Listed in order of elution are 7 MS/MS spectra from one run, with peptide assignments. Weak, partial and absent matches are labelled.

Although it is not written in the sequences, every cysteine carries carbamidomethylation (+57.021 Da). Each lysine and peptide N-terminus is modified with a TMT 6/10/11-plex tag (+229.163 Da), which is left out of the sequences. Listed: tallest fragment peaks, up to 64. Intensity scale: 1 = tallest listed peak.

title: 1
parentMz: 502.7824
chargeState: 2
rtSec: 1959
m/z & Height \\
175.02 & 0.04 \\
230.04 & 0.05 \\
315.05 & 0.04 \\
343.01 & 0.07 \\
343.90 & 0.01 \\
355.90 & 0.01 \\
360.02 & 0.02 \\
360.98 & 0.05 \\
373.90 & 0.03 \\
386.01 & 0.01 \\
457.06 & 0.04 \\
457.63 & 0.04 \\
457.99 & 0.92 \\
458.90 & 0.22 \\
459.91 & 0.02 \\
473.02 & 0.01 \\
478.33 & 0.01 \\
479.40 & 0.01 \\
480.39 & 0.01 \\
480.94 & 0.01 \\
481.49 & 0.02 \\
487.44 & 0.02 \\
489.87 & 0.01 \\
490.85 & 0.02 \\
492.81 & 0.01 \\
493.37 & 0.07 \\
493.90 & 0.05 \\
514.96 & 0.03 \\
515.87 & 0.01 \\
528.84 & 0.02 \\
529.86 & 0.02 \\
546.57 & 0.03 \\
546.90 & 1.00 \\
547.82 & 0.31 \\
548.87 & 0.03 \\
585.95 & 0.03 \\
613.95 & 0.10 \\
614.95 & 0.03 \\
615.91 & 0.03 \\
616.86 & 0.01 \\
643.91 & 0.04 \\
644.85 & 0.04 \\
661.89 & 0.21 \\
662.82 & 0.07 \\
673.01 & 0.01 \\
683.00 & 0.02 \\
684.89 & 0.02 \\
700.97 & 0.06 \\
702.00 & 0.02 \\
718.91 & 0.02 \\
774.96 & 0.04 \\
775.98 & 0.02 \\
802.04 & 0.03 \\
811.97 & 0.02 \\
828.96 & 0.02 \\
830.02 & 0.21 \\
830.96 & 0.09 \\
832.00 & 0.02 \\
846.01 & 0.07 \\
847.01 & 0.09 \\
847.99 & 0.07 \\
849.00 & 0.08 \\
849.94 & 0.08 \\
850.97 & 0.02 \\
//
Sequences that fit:
1. LN[Deamidated]GVSER (prob. 95%)
Identified fragments: 546.90 (y(5)) | 661.89 (y(6)) | 343.01 (b(1)) | 457.99 (b(2)) | 514.96 (b(3)) | 613.95 (b(4)) | 700.97 (b(5)) | 830.02 (b(6)) | 373.90 (y(3)-NH3) | 528.84 (y(5)-H2O) | 529.86 (y(5)-NH3) | 643.91 (y(6)-H2O) | 683.00 (b(5)-H2O) | 811.97 (b(6)-H2O) | 458.90 (b(2) isotope) | 515.87 (b(3) isotope) | 547.82 (y(5) isotope) | 614.95 (b(4) isotope) | 662.82 (y(6) isotope) | 702.00 (b(5) isotope) | 830.96 (b(6) isotope)

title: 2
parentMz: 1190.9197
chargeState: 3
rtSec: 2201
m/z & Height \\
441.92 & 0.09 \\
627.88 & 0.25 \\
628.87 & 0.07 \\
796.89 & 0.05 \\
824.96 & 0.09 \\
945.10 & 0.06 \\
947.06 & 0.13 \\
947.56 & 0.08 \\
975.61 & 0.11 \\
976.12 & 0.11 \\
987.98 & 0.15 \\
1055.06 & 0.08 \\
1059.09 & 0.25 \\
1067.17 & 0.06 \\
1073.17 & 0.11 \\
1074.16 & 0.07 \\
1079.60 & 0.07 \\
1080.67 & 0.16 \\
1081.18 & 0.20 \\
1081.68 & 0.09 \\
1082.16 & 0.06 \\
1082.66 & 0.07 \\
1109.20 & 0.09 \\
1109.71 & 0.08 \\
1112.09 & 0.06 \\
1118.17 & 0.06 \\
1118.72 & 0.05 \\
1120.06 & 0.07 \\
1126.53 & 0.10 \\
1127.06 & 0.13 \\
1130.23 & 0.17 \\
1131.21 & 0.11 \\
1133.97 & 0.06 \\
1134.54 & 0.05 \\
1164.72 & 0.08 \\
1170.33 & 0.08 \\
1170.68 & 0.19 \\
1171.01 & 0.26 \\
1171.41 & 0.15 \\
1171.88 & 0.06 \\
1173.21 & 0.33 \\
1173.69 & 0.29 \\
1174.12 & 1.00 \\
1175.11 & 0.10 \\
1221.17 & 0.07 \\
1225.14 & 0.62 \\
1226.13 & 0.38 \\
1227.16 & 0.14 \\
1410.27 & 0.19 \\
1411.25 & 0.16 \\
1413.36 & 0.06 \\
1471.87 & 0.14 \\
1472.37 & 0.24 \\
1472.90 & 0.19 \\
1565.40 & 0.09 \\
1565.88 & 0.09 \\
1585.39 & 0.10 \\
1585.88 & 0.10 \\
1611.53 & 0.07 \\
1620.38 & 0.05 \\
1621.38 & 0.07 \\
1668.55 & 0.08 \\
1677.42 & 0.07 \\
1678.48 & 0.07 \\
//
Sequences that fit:
1. GDKGEQGP[Oxidation]P[Oxidation]GPTGPQGPIGQP[Oxidation]GPSGADGEP[Oxidation]GPR (prob. 45%)
2. GDKGEQGPP[Oxidation]GP[Oxidation]TGPQGPIGQP[Oxidation]GPSGADGEP[Oxidation]GPR (prob. 10%)
3. GDKGEQGPP[Oxidation]GPTGP[Oxidation]QGPIGQP[Oxidation]GPSGADGEP[Oxidation]GPR (prob. 10%)
Identified fragments, taking the likeliest candidate: 441.92 (y(4)) | 627.88 (y(6)) | 1055.06 (y(11)) | 1112.09 (y(12)) | 1225.14 (y(13)) | 1410.27 (y(15)) | 1620.38 (y(17)) | 1677.42 (y(18)) | 1079.60 (y(23)^2+) | 1585.39 (y(31)^2+) | 945.10 (b(5)) | 1073.17 (b(6)) | 1130.23 (b(7)) | 1413.36 (b(10)) | 1611.53 (b(12)) | 1668.55 (b(13)) | 947.06 (b(15)^2+) | 975.61 (b(16)^2+) | 1081.18 (b(18)^2+) | 1109.20 (b(19)^2+) | 1173.21 (b(20)^2+) | 1472.37 (b(27)^2+) | 1565.40 (b(29)^2+) | 1621.38 (b(30)^2+) | 628.87 (y(6) isotope) | 1074.16 (b(6) isotope) | 1131.21 (b(7) isotope) | 1226.13 (y(13) isotope) | 1411.25 (y(15) isotope) | 1678.48 (y(18) isotope)

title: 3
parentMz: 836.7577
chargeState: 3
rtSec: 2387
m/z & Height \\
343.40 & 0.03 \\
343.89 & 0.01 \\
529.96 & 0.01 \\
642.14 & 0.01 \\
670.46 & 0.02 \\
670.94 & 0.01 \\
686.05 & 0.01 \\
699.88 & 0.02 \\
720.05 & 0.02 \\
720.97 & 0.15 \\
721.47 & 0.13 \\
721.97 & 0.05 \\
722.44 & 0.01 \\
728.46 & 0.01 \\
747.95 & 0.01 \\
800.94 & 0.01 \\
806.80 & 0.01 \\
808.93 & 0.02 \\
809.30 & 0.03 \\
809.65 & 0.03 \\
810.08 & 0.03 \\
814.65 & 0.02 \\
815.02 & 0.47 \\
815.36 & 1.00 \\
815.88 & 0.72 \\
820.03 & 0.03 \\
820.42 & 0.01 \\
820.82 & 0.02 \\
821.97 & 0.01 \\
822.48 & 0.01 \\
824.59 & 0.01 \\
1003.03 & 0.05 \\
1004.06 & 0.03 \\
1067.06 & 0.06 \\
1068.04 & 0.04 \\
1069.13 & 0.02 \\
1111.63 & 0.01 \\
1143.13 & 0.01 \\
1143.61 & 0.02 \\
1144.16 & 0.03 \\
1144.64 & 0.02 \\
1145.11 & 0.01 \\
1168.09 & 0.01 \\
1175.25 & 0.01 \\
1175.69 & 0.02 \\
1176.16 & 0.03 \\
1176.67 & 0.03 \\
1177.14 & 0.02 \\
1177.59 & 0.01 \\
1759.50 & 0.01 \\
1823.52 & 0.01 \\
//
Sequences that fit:
1. GEQGFM[Oxidation]GN[Deamidated]TGPTGAVGDRGPK (prob. 40%)
2. GEQ[Deamidated]GFM[Oxidation]GNTGPTGAVGDRGPK (prob. 15%)
Identified fragments, taking the likeliest candidate: 720.97 (y(13)^2+) | 1067.06 (b(20)^2+)

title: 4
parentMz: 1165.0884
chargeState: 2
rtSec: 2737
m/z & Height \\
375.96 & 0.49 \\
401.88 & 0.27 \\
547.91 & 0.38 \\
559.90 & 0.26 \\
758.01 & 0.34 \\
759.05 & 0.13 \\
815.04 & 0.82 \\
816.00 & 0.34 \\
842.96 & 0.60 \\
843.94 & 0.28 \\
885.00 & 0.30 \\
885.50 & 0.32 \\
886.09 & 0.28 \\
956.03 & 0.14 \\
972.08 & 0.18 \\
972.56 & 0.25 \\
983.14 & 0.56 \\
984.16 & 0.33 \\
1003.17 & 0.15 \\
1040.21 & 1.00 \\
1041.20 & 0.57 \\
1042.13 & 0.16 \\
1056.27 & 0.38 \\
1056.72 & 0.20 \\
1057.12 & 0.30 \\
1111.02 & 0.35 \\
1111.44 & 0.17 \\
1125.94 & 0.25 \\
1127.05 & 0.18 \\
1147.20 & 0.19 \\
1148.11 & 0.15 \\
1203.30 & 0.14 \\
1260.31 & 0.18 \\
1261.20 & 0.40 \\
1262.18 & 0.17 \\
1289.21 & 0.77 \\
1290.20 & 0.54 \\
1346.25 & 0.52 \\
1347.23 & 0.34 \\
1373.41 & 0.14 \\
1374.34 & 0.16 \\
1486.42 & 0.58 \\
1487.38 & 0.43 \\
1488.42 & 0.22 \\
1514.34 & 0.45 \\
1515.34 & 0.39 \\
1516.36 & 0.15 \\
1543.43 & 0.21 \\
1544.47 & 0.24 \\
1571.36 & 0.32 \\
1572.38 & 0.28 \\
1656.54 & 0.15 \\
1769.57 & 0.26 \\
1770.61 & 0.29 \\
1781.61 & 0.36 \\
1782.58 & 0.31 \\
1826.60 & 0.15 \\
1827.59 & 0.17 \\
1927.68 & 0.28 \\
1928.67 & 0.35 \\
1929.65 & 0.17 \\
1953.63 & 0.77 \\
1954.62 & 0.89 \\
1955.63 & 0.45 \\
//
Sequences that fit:
1. GDTGP[Oxidation]P[Oxidation]GP[Oxidation]P[Oxidation]GYGPAGPIGDK (prob. 90%)
Identified fragments: 375.96 (y(1)) | 547.91 (y(3)) | 758.01 (y(5)) | 815.04 (y(6)) | 983.14 (y(8)) | 1040.21 (y(9)) | 1203.30 (y(10)) | 1260.31 (y(11)) | 1373.41 (y(12)) | 1486.42 (y(13)) | 1543.43 (y(14)) | 1656.54 (y(15)) | 1769.57 (y(16)) | 885.50 (y(16)^2+) | 1826.60 (y(17)) | 1927.68 (y(18)) | 401.88 (b(2)) | 559.90 (b(4)) | 842.96 (b(7)) | 956.03 (b(8)) | 1289.21 (b(11)) | 1346.25 (b(12)) | 1514.34 (b(14)) | 1571.36 (b(15)) | 1781.61 (b(17)) | 1953.63 (b(19)) | 759.05 (y(5) isotope) | 816.00 (y(6) isotope) | 843.94 (b(7) isotope) | 984.16 (y(8) isotope) | 1041.20 (y(9) isotope) | 1290.20 (b(11) isotope) | 1347.23 (b(12) isotope) | 1487.38 (y(13) isotope) | 1515.34 (b(14) isotope) | 1544.47 (y(14) isotope) | 1572.38 (b(15) isotope) | 1770.61 (y(16) isotope) | 1782.58 (b(17) isotope) | 1827.59 (y(17) isotope) | 1928.67 (y(18) isotope) | 1954.62 (b(19) isotope)

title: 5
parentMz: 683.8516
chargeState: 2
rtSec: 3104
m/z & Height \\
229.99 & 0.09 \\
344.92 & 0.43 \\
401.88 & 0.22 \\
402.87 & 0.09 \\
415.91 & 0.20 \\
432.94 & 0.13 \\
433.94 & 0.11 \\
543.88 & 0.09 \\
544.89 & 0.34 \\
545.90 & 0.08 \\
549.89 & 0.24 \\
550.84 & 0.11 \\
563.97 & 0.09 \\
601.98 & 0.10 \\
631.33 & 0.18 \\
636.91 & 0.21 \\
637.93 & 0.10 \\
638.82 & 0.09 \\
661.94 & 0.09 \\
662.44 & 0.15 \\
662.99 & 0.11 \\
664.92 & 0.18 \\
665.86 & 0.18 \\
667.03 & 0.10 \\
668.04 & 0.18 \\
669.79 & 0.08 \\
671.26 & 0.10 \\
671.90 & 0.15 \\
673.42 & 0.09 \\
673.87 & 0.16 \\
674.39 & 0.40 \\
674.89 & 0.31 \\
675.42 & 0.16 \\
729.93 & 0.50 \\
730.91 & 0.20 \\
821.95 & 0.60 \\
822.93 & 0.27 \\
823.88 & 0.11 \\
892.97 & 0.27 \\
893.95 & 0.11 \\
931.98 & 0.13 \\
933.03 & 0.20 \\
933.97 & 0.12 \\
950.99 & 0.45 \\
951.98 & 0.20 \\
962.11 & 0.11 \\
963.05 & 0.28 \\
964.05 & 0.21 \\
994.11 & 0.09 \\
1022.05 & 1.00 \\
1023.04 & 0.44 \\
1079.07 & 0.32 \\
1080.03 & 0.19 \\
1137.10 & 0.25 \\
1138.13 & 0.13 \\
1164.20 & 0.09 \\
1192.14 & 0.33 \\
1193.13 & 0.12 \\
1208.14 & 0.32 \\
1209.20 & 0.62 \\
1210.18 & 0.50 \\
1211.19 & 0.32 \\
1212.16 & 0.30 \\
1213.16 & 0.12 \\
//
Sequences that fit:
1. WQ[Deamidated]GQYEGLR (prob. 85%)
2. WQGQ[Deamidated]YEGLR (prob. 15%)
Identified fragments, taking the likeliest candidate: 344.92 (y(3)) | 636.91 (y(5)) | 821.95 (y(7)) | 950.99 (y(8)) | 415.91 (b(1)) | 544.89 (b(2)) | 601.98 (b(3)) | 729.93 (b(4)) | 892.97 (b(5)) | 1022.05 (b(6)) | 1079.07 (b(7)) | 1192.14 (b(8)) | 933.03 (y(8)-H2O) | 994.11 (a(6)) | 1164.20 (a(8)) | 674.39 (precursor-H2O^2+) | 545.90 (b(2) isotope) | 637.93 (y(5) isotope) | 730.91 (b(4) isotope) | 822.93 (y(7) isotope) | 893.95 (b(5) isotope) | 933.97 (y(8)-H2O isotope) | 951.98 (y(8) isotope) | 1023.04 (b(6) isotope) | 1080.03 (b(7) isotope) | 1193.13 (b(8) isotope)

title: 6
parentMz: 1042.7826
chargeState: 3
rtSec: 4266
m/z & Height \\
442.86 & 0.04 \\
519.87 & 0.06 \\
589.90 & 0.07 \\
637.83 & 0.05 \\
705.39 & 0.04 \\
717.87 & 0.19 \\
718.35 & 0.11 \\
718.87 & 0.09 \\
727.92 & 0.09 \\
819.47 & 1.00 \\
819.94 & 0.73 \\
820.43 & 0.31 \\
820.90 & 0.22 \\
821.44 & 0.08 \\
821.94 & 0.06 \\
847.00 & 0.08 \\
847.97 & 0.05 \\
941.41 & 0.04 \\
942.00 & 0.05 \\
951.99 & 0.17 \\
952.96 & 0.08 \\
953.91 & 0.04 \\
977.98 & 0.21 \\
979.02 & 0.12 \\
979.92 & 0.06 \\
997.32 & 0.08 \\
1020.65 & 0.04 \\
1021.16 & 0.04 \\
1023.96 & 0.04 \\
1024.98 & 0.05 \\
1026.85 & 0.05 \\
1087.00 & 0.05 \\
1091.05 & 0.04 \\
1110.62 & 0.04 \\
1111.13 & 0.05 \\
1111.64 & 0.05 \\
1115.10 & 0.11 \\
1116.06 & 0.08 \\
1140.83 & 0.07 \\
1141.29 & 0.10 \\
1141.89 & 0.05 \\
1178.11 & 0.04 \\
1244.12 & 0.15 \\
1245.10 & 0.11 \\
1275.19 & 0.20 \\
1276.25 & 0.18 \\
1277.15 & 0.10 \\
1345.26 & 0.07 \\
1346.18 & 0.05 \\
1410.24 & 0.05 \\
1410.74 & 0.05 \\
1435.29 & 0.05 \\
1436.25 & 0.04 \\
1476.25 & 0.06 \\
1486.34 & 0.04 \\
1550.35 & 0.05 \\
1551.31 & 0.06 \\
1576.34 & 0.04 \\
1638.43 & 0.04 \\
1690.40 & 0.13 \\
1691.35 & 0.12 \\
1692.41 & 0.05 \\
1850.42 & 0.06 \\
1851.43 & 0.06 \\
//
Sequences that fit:
1. GDFSGQMYETTEDCPSIMEQFHMR via the M+1 peak (prob. 99%)
Identified fragments: 442.86 (y(3)) | 589.90 (y(4)) | 717.87 (y(5)) | 847.00 (y(6)) | 977.98 (y(7)) | 1091.05 (y(8)) | 1178.11 (y(9)) | 1275.19 (y(10)) | 1435.29 (y(11)) | 1550.35 (y(12)) | 951.99 (b(7)) | 1115.10 (b(8)) | 1244.12 (b(9)) | 1345.26 (b(10)) | 1690.40 (b(13)) | 1850.42 (b(14)) | 1410.24 (b(22)^2+) | 847.97 (y(6) isotope) | 952.96 (b(7) isotope) | 979.02 (y(7) isotope) | 1116.06 (b(8) isotope) | 1276.25 (y(10) isotope) | 1346.18 (b(10) isotope) | 1436.25 (y(11) isotope) | 1691.35 (b(13) isotope) | 1851.43 (b(14) isotope)

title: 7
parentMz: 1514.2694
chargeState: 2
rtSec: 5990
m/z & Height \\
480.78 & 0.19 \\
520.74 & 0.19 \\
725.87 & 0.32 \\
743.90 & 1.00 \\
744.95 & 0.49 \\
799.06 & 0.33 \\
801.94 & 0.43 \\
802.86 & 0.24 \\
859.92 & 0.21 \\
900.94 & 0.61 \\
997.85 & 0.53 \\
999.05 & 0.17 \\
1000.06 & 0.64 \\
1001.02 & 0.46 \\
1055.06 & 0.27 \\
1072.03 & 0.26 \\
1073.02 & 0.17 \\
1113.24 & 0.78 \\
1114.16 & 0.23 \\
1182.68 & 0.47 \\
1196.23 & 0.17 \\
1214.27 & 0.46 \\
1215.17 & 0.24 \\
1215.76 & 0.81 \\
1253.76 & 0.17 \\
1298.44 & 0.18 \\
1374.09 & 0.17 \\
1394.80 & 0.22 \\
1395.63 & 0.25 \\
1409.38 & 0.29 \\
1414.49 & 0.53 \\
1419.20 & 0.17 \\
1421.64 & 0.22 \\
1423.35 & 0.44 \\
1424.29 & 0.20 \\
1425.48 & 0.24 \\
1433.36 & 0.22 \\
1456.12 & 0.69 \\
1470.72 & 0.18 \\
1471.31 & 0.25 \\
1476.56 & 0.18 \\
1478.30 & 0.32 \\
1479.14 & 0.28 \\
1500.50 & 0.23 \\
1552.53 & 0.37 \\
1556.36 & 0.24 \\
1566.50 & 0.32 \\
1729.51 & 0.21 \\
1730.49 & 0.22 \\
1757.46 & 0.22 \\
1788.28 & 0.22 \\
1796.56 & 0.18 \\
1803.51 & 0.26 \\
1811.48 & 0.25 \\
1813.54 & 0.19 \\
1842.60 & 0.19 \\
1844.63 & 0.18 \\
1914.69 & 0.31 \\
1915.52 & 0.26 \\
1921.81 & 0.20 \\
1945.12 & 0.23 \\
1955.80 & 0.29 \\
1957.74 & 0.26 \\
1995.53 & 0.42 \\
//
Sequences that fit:
1. EEEANVVLTGTVEEILNVDPVQHTY (prob. 50%)
Identified fragments: 743.90 (y(6)) | 1072.03 (y(9)) | 1298.44 (y(11)) | 1556.36 (y(13)) | 1813.54 (y(16)) | 1914.69 (y(17)) | 801.94 (b(5)) | 1000.06 (b(7)) | 1113.24 (b(8)) | 1214.27 (b(9)) | 1471.31 (b(12)) | 1729.51 (b(14)) | 1842.60 (b(15)) | 1955.80 (b(16)) | 1423.35 (b(24)^2+) | 1409.38 (y(12)-H2O) | 1796.56 (y(16)-NH3) | 1196.23 (b(9)-H2O) | 1055.06 (y(9)-NH3 or y(19)-H2O^2+) | 744.95 (y(6) isotope) | 802.86 (b(5) isotope) | 1001.02 (b(7) isotope) | 1073.02 (y(9) isotope) | 1114.16 (b(8) isotope) | 1215.17 (b(9) isotope) | 1730.49 (b(14) isotope) | 1915.52 (y(17) isotope)

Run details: This one is from Homo sapiens. Capsules decellularized, lysed in SDS, S-trap trypsin digestion, TMT 11-plex labeling, pH 9 reversed-phase step elution by ACN percentage, then low-pH C18 nanoLC on Orbitrap Fusion with MS3 reporter detection. Experimental condition: material: lens capsule; fraction: 17% acetonitrile elution step. Digestion enzyme: trypsin. Mass spectrometer Orbitrap Fusion, fragmentation CID. Fragments were measured at unit resolution, so match them within 0.5 m/z.